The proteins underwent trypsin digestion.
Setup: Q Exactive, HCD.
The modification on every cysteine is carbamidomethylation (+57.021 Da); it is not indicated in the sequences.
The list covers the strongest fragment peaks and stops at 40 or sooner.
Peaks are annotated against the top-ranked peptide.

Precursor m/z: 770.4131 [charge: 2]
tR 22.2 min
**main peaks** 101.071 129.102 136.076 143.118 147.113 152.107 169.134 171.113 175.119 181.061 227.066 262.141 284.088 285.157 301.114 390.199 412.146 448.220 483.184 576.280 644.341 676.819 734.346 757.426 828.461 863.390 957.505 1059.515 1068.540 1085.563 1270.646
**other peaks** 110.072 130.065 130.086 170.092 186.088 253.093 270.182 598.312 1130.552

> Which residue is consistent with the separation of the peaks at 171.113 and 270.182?
Peak-to-peak difference 99.069; matches valine (V), residue mass 99.068.

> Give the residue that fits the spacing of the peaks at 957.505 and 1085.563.
The spacing comes out at 128.058. That corresponds to glutamine (Q), residue mass 128.059.

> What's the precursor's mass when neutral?
1538.812 Da [(m/z − 1.00728) × 2].

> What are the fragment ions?
Imm-Q: 101.071
y1-H2O: 129.102
y1-NH3: 130.086
a2: 143.118
y1: 147.113
b2: 171.113
int GQ: 186.088
y2: 262.141
b3: 270.182
int VGQ: 285.157
y3: 448.220
y9-H2O++: 598.312
y4: 644.341
y5: 757.426
y6: 828.461
y7: 957.505
y8-NH3: 1068.540
y8: 1085.563
y10: 1270.646

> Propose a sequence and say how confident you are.
AVVGQQEAIK(+68.03)WDK
Match probability: 99%
Also possible: nothing close

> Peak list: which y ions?
y1, y2, y3, y4, y5, y6, y7, y8 and y10.

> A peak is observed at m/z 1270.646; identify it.
m/z 1270.646 represents y10, namely the last 10 residues (GQQEAIKWDK), charge 1+.

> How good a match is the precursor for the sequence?
theoretical_mz=770.4119; error=+1.5 ppm.